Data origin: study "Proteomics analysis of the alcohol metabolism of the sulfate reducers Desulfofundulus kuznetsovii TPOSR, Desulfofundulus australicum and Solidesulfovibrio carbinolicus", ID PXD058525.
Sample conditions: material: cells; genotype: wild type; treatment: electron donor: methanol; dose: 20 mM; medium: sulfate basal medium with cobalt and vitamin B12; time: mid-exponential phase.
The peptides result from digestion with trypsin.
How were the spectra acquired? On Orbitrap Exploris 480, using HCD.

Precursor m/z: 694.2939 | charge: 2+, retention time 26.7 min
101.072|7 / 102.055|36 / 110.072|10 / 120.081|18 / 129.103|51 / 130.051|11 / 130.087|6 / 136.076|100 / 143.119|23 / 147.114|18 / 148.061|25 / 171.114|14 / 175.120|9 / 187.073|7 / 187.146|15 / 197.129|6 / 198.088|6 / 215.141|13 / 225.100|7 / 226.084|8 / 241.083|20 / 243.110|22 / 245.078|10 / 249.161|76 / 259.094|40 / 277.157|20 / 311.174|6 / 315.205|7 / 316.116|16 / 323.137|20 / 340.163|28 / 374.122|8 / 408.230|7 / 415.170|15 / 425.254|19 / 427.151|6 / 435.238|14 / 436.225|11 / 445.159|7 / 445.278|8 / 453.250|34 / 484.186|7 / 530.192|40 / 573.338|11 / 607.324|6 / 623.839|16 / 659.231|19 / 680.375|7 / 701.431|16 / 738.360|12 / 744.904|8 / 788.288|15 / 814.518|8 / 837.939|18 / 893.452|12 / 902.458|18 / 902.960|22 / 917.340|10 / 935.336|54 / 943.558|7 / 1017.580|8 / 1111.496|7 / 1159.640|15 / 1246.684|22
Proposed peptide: QNPLPGMEDEEE - near certain, 99%
Mass error: +8.9 ppm
Protein: Menaquinol oxidoreductase (C3Y92_18540, A0A4P6HUG8)
Neutral mass: 1386.573 Da
What each peak is:
mz,ion
101.072,a(1)
102.055,immonium E
130.051,y(1)-H2O
148.061,y(1)
225.100,b(2)-H2O
226.084,b(2)-NH3
243.110,b(2)
259.094,y(2)-H2O
323.137,b(3)-NH3
340.163,b(3)
374.122,int(EDE)
415.170,int(PGME)
425.254,a(4)
435.238,b(4)-H2O
436.225,b(4)-NH3
453.250,b(4)
530.192,int(PGMED)
607.324,b(6)
738.360,b(7)
935.336,y(8)
Probable second peptide in the scan: YLEGEELSSEEIKQGLQK [z=3] - y(1) 147.114, b(2) 277.157, y(4) 445.278, y(5) 573.338, y(6) 701.431, y(7) 814.518, y(8) 943.558, y(10) 1159.640